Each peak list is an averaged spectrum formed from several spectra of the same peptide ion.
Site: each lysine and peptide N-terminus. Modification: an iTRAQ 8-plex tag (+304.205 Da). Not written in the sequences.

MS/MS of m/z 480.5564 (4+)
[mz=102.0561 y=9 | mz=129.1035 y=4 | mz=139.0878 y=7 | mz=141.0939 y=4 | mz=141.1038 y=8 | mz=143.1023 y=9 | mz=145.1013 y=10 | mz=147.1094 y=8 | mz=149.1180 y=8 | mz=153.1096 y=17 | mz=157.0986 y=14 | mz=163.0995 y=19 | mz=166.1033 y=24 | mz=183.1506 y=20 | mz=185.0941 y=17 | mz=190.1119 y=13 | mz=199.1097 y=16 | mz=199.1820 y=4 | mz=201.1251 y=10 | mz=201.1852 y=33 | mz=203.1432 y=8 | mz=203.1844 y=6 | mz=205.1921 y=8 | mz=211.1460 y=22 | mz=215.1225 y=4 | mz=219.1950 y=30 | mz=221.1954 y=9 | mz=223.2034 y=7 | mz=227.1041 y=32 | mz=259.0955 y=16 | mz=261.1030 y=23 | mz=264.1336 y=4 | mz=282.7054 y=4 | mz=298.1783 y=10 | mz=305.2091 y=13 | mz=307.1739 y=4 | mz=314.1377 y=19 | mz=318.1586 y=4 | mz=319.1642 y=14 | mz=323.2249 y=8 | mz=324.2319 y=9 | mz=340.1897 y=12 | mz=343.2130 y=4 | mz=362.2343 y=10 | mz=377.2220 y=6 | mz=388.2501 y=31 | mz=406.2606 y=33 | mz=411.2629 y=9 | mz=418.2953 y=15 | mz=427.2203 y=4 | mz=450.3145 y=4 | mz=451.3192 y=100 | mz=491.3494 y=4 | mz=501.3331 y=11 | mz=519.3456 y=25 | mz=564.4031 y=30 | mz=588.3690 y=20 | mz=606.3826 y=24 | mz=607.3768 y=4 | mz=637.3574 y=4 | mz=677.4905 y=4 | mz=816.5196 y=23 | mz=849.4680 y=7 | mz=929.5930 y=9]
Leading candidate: TISPLISPELLK 99%
Modified residues: only the fixed ones | Molecular formula: C75[13C]14H155N19[15N]2O24 | Theoretical neutral mass: 1918.1964 Da | Explained intensity: 42% | Protein match: L-fucose mutarotase (fucU, P0AEN8) | Organism: Escherichia coli
Assignments:
* 451.32 = y1
* 406.26 = b1
* 564.40 = y2
* 519.35 = b2
* 606.38 = b3
* 816.52 = b5
* 588.37 = b3-H2O
* 314.14 = SPE internal
* 305.21 = intact tag
* 340.19 = PEL internal
* 501.33 = b2-H2O
* 298.18 = ISP internal
* 929.59 = b6
* 411.26 = ISPL internal
* 102.06 = E immonium
* 324.23 = PLI internal
* 677.49 = y3
* 491.35 = a2
* 282.71 = y2^2+
* 427.22 = ISPE internal
* 637.36 = PLISPE internal
* 607.38 = b3 13C

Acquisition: Taxon: Escherichia coli. The fragmentation method was HCD.